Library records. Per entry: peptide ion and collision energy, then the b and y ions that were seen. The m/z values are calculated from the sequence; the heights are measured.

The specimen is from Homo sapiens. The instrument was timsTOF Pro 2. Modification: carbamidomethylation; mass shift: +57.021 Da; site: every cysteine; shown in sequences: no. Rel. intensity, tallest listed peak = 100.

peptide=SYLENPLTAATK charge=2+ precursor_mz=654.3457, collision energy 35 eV
{248.160, 72} [y2];
{251.103, 51} [b2];
{319.198, 56} [y3];
{390.235, 15} [y4];
{491.282, 88} [y5];
{604.366, 55} [y6];
{701.419, 33} [y7];
{815.462, 51} [y8];
{944.505, 100} [y9];
{1057.589, 72} [y10];
{1161.579, 28} [b11]

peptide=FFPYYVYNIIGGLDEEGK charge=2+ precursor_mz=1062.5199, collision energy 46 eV
{295.144, 45} [b2];
{555.260, 59} [b4];
{577.246, 100} [y5];
{690.330, 37} [y6];
{718.324, 74} [b5];
{747.352, 61} [y7];
{804.373, 92} [y8];
{817.392, 64} [b6];
{917.457, 34} [y9];
{980.455, 16} [b7];
{1030.542, 27} [y10];
{1094.498, 48} [b8];
{1144.584, 70} [y11];
{1207.582, 22} [b9];
{1307.648, 33} [y12];
{1320.666, 34} [b10];
{1406.716, 27} [y13]

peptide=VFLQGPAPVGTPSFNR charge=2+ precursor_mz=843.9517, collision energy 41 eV
{247.144, 56} [b2];
{360.228, 42} [b3];
{488.287, 65} [b4];
{523.262, 45} [y4];
{545.308, 100} [b5];
{620.315, 55} [y5];
{642.361, 51} [b6];
{713.398, 62} [b7];
{721.363, 89} [y6];
{778.384, 99} [y7];
{810.451, 49} [b8];
{877.453, 11} [y8];
{909.519, 68} [b9];
{966.541, 44} [b10];
{974.505, 47} [y9];
{1045.542, 20} [y10];
{1142.595, 49} [y11];
{1199.617, 36} [y12];
{1327.675, 55} [y13];
{1440.759, 45} [y14]

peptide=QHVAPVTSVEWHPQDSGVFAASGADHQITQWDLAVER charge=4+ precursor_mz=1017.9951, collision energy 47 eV
{266.125, 100} [b2];
{365.193, 99} [b3];
{436.230, 55} [b4];
{460.253, 75} [b9 2+];
{474.267, 31} [y4];
{587.351, 49} [y5];
{686.344, 79} [b12 2+];
{702.378, 58} [y6];
{733.399, 59} [b7];
{748.386, 42} [y12 2+];
{805.900, 84} [y13 2+];
{856.413, 69} [b15 2+];
{888.457, 64} [y7];
{977.974, 77} [b18 2+];
{1016.516, 16} [y8];
{1048.542, 87} [b10];
{1117.564, 42} [y9];
{1179.577, 9} [y22 2+];
{1230.648, 8} [y10];
{1234.621, 43} [b11];
{1349.646, 48} [y25 2+];
{1420.163, 68} [b27 2+]

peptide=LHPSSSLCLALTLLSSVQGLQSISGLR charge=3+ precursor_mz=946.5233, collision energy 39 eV
{288.203, 66} [y2];
{305.153, 45} [b6 2+];
{345.224, 71} [y3];
{432.257, 31} [y4];
{533.771, 96} [b10 2+];
{545.341, 40} [y5];
{590.313, 100} [b11 2+];
{632.373, 61} [y6];
{697.379, 84} [b13 2+];
{722.383, 49} [b7];
{722.910, 64} [y14 2+];
{753.921, 69} [b14 2+];
{760.431, 39} [y7];
{797.437, 54} [b15 2+];
{873.515, 43} [y8];
{882.414, 48} [b8];
{930.537, 44} [y9];
{954.517, 64} [b18 2+];
{978.578, 6} [y19 2+];
{983.027, 46} [b19 2+];
{995.498, 21} [b9];
{1039.569, 66} [b20 2+];
{1058.593, 48} [y20 2+];
{1058.595, 30} [y10];
{1066.535, 29} [b10];
{1157.664, 31} [y11];
{1158.651, 36} [y22 2+];
{1179.619, 27} [b11];
{1244.696, 6} [y12];
{1245.683, 7} [y24 2+];
{1280.667, 47} [b12];
{1294.210, 50} [y25 2+];
{1331.728, 53} [y13];
{1444.812, 29} [y14]

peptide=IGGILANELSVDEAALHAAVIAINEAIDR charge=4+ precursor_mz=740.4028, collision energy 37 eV
{603.310, 100} [y5];
{717.353, 53} [y6];
{830.437, 53} [y7];
{881.509, 41} [b9];
{901.474, 28} [y8];
{946.497, 57} [y18 2+];
{1039.547, 82} [y20 2+];
{1505.844, 8} [y14]

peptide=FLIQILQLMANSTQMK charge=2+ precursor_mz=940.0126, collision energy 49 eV
{261.160, 56} [b2];
{374.244, 37} [b3];
{502.302, 48} [b4];
{507.260, 62} [y4];
{594.292, 32} [y5];
{615.386, 66} [b5];
{708.334, 100} [y6];
{728.471, 62} [b6];
{779.372, 54} [y7];
{856.529, 43} [b7];
{910.412, 47} [y8];
{969.613, 38} [b8];
{1023.496, 56} [y9];
{1151.555, 28} [y10];
{1264.639, 46} [y11];
{1377.723, 24} [y12];
{1505.781, 24} [y13]

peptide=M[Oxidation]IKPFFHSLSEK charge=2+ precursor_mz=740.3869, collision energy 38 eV
{261.127, 91} [b2];
{363.187, 94} [y3];
{389.222, 10} [b3];
{563.304, 100} [y5];
{700.362, 56} [y6];
{780.411, 77} [b6];
{847.431, 62} [y7];
{994.499, 24} [y8];
{1091.552, 50} [y9];
{1117.586, 77} [b9];
{1219.647, 20} [y10]

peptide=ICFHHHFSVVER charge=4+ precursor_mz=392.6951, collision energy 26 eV
{403.230, 74} [y3];
{416.687, 77} [b6 2+];
{437.233, 100} [y7 2+];
{502.298, 62} [y4];
{505.762, 66} [y8 2+];
{589.330, 48} [y5];
{695.308, 39} [b5];
{736.399, 62} [y6];
{832.367, 32} [b6];
{873.458, 53} [y7]

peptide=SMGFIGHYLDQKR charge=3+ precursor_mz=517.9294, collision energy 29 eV
{431.272, 32} [y3];
{480.257, 88} [y7 2+];
{508.767, 73} [y8 2+];
{565.309, 78} [y9 2+];
{638.844, 100} [y10 2+];
{659.383, 30} [y5];
{667.354, 68} [y11 2+];
{732.874, 83} [y12 2+];
{822.447, 19} [y6];
{959.506, 36} [y7];
{1016.527, 34} [y8];
{1121.508, 31} [b10];
{1129.611, 41} [y9]

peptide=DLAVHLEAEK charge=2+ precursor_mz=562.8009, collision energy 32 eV
{589.319, 24} [y5];
{726.378, 65} [y6];
{825.446, 98} [y7];
{849.446, 9} [b8];
{978.489, 100} [b9]

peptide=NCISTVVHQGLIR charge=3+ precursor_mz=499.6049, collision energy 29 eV
{275.081, 25} [b2];
{288.203, 12} [y2];
{362.217, 25} [y6 2+];
{388.165, 26} [b3];
{411.751, 23} [y7 2+];
{458.309, 18} [y4];
{461.285, 59} [y8 2+];
{511.809, 23} [y9 2+];
{555.325, 42} [y10 2+];
{586.367, 16} [y5];
{611.867, 24} [y11 2+];
{691.882, 27} [y12 2+];
{723.426, 100} [y6];
{822.494, 33} [y7];
{921.563, 29} [y8];
{1022.611, 17} [y9];
{1109.643, 10} [y10]

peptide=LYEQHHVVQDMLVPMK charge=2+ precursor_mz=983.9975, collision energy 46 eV
{375.206, 57} [y3];
{406.197, 49} [b3];
{474.274, 51} [y4];
{587.359, 100} [y5];
{671.315, 31} [b5];
{808.374, 60} [b6];
{833.426, 32} [y7];
{907.442, 35} [b7];
{961.485, 34} [y8];
{1006.510, 56} [b8];
{1060.553, 24} [y9];
{1134.569, 71} [b9];
{1159.621, 30} [y10];
{1249.596, 29} [b10];
{1296.680, 36} [y11];
{1433.739, 21} [y12];
{1493.721, 7} [b12];
{1592.789, 31} [b13]

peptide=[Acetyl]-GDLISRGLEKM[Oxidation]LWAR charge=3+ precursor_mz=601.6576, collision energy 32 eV
{215.066, 14} [b2];
{371.198, 19} [b7 2+];
{638.353, 63} [y10 2+];
{681.869, 94} [y11 2+];
{738.411, 100} [y12 2+];
{794.953, 22} [y13 2+];
{814.927, 27} [b14 2+];
{854.473, 14} [b8];
{1588.899, 2} [y13]